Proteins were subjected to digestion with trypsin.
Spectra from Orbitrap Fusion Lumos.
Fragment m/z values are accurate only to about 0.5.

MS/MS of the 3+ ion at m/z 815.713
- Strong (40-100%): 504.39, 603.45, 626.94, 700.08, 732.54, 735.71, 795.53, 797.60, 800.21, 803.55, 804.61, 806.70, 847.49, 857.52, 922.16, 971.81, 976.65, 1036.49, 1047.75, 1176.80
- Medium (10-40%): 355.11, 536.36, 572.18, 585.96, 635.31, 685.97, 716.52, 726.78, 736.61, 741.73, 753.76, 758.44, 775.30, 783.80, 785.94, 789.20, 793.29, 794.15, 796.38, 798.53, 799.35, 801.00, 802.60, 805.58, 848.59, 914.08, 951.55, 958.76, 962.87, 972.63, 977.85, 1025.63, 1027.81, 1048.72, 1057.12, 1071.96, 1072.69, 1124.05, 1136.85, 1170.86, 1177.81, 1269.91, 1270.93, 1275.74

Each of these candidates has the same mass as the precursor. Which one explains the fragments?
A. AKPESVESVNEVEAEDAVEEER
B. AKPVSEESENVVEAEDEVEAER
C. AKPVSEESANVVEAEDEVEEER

B, i.e. AKPVSEESENVVEAEDEVEAER.

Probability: 99%
Peak labels:
504.39: y4
536.36: b10^2
585.96: b11^2
603.45: y5
700.08: b13^2
726.78: b14-H2O^2
732.54: y6
735.71: b14^2
741.73: b7
800.21: b15^2
847.49: y7
848.59: y7+i
857.52: b16^2
922.16: b17^2
971.81: b18^2
976.65: y8
1025.63: y18^2
1047.75: y9
1048.72: y9+i
1071.96: b20^2
1170.86: b11
1176.80: y10
1177.81: y10+i
1269.91: b12
1270.93: b12+i
1275.74: y11